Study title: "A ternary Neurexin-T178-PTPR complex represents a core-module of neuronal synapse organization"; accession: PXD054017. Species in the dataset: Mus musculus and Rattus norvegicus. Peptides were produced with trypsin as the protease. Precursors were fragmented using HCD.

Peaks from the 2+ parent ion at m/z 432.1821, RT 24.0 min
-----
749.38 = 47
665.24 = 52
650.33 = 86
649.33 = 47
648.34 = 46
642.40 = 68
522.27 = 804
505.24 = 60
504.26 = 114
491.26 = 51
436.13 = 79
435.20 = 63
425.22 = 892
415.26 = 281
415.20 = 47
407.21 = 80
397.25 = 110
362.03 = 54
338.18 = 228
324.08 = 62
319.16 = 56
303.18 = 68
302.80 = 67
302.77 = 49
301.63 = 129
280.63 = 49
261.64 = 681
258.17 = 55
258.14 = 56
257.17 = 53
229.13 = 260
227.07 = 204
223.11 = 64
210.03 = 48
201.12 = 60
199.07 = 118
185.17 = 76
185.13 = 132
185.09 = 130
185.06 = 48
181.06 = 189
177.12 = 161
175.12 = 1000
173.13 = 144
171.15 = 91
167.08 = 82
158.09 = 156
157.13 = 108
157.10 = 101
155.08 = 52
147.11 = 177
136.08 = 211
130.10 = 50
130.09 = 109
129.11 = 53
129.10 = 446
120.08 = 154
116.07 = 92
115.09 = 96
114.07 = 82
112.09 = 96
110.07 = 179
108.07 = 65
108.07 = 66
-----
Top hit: [Gln->pyro-Glu]-QDDPSYR
Chance of being right: 0.99
Next best: none in contention
Calculated mass: 862.3457 Da; Bond coverage: 5 of 6; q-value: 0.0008; Neutral mass: 862.350 Da; Order taken from the database: Q1-D2
Marked peaks:
| m/z | ion |
|---|---|
| 112.09 | R-17 immonium |
| 129.11 | R immonium |
| 136.08 | Y immonium |
| 157.10 | int PS-28 |
| 158.09 | y1-17 |
| 167.08 | int PS-18 |
| 175.12 | y1 |
| 185.09 | int PS |
| 199.07 | a2 |
| 227.07 | b2 |
| 261.64 | y4^2+ |
| 324.08 | b3-18 |
| 338.18 | y2 |
| 407.21 | y3-18 |
| 425.22 | y3 |
| 504.26 | y4-18 |
| 505.24 | y4-17 |
| 522.27 | y4 |